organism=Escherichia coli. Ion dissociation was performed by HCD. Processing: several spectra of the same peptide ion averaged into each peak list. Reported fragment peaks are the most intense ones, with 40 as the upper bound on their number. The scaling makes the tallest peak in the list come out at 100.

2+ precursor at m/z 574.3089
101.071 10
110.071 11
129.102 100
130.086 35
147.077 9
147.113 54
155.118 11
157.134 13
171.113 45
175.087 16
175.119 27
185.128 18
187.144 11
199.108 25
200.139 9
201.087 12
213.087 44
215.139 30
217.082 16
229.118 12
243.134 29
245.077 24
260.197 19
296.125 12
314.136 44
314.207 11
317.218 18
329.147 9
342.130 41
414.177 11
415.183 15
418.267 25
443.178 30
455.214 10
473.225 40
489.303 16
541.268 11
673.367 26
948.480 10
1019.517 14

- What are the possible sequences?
  KAEQ(+15.99)WATGLK 99%

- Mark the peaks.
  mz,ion
129.10,y1-H2O
147.11,y1
130.09,y1-NH3
418.27,y4
260.20,y2
317.22,y3
489.30,y5
1019.52,y9
948.48,y8
200.14,b2